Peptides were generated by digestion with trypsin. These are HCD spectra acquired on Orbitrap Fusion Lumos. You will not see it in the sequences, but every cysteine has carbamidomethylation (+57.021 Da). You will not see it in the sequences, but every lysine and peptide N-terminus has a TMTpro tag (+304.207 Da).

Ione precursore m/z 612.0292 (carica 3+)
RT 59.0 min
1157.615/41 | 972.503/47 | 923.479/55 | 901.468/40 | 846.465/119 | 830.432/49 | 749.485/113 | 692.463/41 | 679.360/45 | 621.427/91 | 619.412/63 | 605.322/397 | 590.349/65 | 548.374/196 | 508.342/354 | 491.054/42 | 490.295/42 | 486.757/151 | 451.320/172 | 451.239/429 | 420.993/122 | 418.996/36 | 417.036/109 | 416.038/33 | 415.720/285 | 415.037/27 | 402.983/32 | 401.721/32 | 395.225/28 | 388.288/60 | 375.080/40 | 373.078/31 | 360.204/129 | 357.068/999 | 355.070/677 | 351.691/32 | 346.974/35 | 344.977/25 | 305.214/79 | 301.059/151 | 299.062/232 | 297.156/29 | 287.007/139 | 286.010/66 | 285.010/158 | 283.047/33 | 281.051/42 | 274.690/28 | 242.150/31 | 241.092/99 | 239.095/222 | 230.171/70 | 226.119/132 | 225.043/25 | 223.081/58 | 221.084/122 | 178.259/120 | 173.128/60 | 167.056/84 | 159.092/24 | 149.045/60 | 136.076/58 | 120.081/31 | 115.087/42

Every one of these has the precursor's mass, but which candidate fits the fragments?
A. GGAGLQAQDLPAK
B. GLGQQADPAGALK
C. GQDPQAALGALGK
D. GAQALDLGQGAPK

Best fit: C
Looking at matched b and y ions, we get 3 for A, 2 for B, 10 for C and 4 for D.

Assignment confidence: 99%
What each peak is: 305.214: intact tag; 451.320: y1; 490.295: b2; 508.342: y2; 605.322: b3; 621.427: y3; 692.463: y4; 749.485: y5; 830.432: b5; 901.468: b6; 972.503: b7